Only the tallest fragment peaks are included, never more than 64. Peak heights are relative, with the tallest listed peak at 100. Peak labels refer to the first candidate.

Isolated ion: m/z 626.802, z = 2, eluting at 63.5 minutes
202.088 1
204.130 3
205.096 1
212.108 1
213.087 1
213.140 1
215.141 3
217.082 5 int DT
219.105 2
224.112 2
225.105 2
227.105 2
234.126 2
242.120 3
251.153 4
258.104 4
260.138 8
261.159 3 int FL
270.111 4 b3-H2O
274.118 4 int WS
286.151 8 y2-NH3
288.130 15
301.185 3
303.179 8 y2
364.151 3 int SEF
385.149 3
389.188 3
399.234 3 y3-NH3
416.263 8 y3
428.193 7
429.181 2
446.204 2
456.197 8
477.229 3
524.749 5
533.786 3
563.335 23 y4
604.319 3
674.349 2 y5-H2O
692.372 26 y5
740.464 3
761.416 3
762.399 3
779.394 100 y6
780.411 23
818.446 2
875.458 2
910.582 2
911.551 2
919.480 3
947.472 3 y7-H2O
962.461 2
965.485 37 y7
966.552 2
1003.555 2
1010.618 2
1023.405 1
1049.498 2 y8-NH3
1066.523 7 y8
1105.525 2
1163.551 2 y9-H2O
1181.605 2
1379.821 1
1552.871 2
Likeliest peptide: ADTWSEFLQR
How sure: firm, 99%
Monoisotopic mass: 1251.5884 Da; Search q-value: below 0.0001; Precursor neutral mass: 1251.589 Da; Order taken from the database: A1-D2, Q9-R10

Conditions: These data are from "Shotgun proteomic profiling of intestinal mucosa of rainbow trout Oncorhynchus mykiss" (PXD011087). Sample from Oncorhynchus mykiss. Rainbow trout were bath-exposed to Yersinia ruckeri biotype 1 (CSF007-82) or biotype 2 (A7959-11), or mock-exposed to sterile broth, and the posterior intestinal mucosa was sampled to profile proteome changes. Pools of three fish form three biological replicates per group; these runs are the information-dependent acquisition runs at 3 days post exposure. Experimental condition: material: posterior intestinal mucosa; treatment: Yersinia ruckeri biotype 2 (A7959-11) bath exposure; time: 3 days post exposure; extract: FASP tryptic digest. Peptides were produced with trypsin as the protease. Analysis was carried out on TripleTOF 5600.